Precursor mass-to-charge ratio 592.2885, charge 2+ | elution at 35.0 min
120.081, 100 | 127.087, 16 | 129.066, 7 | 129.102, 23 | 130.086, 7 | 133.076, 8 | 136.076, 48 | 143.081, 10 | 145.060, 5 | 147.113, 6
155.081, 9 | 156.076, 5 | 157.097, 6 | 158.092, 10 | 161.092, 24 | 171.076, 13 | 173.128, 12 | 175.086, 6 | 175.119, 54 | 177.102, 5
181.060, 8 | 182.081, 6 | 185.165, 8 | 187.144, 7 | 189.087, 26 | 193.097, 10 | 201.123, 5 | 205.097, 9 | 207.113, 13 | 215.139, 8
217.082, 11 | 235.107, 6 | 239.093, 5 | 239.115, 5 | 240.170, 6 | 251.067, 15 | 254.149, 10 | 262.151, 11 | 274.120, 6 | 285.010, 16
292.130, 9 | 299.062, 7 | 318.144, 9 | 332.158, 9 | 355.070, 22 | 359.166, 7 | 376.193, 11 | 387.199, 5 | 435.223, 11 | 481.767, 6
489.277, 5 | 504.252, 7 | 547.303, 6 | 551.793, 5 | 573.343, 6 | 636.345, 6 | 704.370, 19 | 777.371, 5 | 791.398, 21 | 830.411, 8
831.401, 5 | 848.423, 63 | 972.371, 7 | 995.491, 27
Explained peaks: 175.119 (y1 +R), 262.151 (y2 +S), 376.193 (y3 +N), 504.252 (y4 +Q), 704.370 (y6 +LS), 791.398 (y7 +S), 848.423 (y8 +G), 995.491 (y9 +F), 189.087 (b2 +TS), 158.092 (y1-NH3), 359.166 (y3-NH3), 387.199 (y7-H2O++), 830.411 (y8-H2O), 831.401 (y8-NH3), 171.076 (b2-H2O), 318.144 (b3-H2O), 161.092 (a2), 145.060 (int(GS)), 173.128 (int(SL-CO)), 177.102 (int(FG-CO)), 201.123 (int(SL)), 205.097 (int(FG)), 207.113 (int(SF-CO)), 235.107 (int(SF)), 274.120 (int(SFG-H2O)), 292.130 (int(SFG)), 120.081 (Imm-F)
Candidates, best first: {"TSFGSLSQNSR": "almost certain"}
Theoretical neutral mass: 1182.5629 Da
Error: -0.4 ppm
Bonds covered: 8 of 10
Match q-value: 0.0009
Precursor neutral mass: 1182.562 Da
Residues whose order the peaks leave open: T1-S2, L6-S7

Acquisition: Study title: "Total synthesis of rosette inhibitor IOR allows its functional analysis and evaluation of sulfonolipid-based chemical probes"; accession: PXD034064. The proteins underwent trypsin digestion.